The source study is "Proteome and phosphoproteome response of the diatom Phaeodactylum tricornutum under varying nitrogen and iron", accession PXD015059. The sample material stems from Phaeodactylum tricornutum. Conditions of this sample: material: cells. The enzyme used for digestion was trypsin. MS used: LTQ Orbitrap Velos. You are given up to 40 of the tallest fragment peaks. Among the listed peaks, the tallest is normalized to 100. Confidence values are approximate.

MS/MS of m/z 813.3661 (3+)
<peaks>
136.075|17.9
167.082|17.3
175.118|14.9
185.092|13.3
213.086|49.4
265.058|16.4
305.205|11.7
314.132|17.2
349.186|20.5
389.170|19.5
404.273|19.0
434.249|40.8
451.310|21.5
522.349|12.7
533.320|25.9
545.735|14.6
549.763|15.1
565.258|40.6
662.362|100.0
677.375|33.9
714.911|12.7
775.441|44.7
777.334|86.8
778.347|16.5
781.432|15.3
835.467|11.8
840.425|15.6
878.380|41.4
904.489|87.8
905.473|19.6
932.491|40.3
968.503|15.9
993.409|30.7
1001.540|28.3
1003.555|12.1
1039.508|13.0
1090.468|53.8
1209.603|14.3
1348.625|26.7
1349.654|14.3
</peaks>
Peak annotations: 175.118 y1, 349.186 y3, 565.258 y5, 777.334 y7, 389.170 y7^2, 878.380 y8, 993.409 y9, 1090.468 y10, 545.735 y10^2, 434.249 b1, 533.320 b2, 662.362 b3, 775.441 b4, 904.489 b5, 1003.555 b6, 1348.625 b9, 185.092 internal-DP-28, 213.086 internal-DP, 314.132 internal-PDT
Candidates, best first:
  [iTRAQ8plex]-EVEIEVDDDPDTPDSESSR: 0.99
Mods: an iTRAQ 8-plex tag on the N-terminus; Cleavages seen: 13 of 18; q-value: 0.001; Neutral mass: 2437.076 Da